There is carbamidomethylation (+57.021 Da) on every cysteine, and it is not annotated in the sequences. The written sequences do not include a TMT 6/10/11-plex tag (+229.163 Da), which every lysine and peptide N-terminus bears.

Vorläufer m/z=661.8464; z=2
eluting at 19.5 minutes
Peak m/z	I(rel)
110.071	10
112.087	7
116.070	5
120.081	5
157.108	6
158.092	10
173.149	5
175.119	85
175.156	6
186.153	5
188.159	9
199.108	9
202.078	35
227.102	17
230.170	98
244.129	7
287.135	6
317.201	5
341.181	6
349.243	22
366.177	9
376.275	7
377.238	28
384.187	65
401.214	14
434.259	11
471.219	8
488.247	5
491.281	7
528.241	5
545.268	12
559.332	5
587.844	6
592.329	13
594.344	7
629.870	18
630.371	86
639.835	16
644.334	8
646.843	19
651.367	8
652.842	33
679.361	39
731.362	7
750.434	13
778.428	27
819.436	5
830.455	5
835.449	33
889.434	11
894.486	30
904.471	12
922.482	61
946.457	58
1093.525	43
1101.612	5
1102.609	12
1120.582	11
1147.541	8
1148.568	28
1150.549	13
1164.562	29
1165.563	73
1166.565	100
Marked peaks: 175.119 = y(1), 401.214 = y(3), 488.247 = y(4), 545.268 = y(5), 644.334 = y(6), 731.362 = y(7), 889.434 = y(9), 946.457 = y(10), 377.238 = b(1), 434.259 = b(2), 491.281 = b(3), 592.329 = b(4), 679.361 = b(5), 778.428 = b(6), 835.449 = b(7), 922.482 = b(8), 1148.568 = b(10), 157.108 = y(1)-H2O, 158.092 = y(1)-NH3, 287.135 = y(2)-NH3, 384.187 = y(3)-NH3, 471.219 = y(4)-NH3, 528.241 = y(5)-NH3, 904.471 = b(8)-H2O, 349.243 = a(1), 651.367 = a(5), 750.434 = a(6), 894.486 = a(8), 1120.582 = a(10), 652.842 = prec-H2O^2+, 199.108 = int PE-CO, 227.102 = int PE, 244.129 = int SVG, 341.181 = int VGSP, 112.087 = R-NH3 immonium, 120.081 = F immonium, 230.170 = whole tag
Assignment: FGGTSVGSPER (very high)
Modifications: only the fixed ones
Share of listed intensity explained: 60%
Bonds covered: 9 of 10
Protein match: Aspartokinase (EU348_16400, A0A411DQQ9)
Location: 6-16
Measured neutral mass: 1321.678 Da
Stretches of unproven order: P9-E10

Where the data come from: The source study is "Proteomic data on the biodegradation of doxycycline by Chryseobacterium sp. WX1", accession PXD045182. The sample is from Chryseobacterium sp. P567. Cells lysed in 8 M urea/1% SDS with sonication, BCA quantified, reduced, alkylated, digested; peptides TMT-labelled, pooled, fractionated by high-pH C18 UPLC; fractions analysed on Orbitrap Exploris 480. Recorded for this sample: strain: WX1; material: cells; time: 24 h; medium: doxycycline degradation medium. Protease for the digest: trypsin. Instrument and fragmentation method: Orbitrap Exploris 480, HCD.